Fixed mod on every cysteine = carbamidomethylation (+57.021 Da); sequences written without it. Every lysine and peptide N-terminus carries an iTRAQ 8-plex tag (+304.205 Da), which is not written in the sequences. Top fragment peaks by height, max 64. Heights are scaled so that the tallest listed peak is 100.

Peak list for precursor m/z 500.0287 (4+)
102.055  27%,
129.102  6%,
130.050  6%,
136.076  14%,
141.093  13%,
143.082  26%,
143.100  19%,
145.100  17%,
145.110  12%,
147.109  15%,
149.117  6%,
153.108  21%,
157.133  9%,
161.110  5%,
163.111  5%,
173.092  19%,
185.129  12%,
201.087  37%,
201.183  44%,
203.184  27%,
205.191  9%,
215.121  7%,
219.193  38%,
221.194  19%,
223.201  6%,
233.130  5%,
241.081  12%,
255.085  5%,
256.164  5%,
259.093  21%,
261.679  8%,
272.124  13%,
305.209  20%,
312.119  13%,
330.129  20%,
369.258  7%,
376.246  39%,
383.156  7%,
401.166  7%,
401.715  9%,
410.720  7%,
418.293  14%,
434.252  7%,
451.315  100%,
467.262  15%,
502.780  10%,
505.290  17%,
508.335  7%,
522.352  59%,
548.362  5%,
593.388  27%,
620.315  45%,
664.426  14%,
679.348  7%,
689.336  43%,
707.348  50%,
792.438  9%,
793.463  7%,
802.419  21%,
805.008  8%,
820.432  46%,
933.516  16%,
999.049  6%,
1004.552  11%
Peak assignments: 451.315 [y1 +K]; 522.352 [y2 +A]; 261.679 [y2^2+]; 593.388 [y3 +A]; 664.426 [y4 +A]; 793.463 [y5 +E]; 376.246 [b1 +A]; 505.290 [b2 +E]; 620.315 [b3 +D]; 707.348 [b4 +S]; 820.432 [b5 +L]; 933.516 [b6 +L]; 1004.552 [b7 +A]; 689.336 [b4-H2O]; 802.419 [b5-H2O]; 679.348 [a4]; 792.438 [a5]; 999.049 [prec^2+]; 143.082 [internal-AA]; 157.133 [internal-LA-CO]; 173.092 [internal-AE-CO]; 185.129 [internal-LA]; 201.087 [internal-AE]; 241.081 [internal-EE-H2O]; 256.164 [internal-LAA]; 259.093 [internal-EE]; 272.124 [internal-AAE]; 312.119 [internal-AEE-H2O]; 330.129 [internal-AEE]; 401.166 [internal-AAEE]; 102.055 [imm. E]; 305.209 [cleaved tag]
Rank 1: AEDSLLAAEEAAAK
Reliability: almost certain, 99%
Modified residues: only the fixed ones
Chemical formula: C72[13C]14H145N21[15N]2O30
Cleavages seen: 12 of 13

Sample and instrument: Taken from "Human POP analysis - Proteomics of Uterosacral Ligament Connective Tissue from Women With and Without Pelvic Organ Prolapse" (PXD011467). The sample was obtained from Homo sapiens. Experimental condition: material: uterosacral ligament connective tissue. Protease for the digest: trypsin. Instrument used: Q Exactive.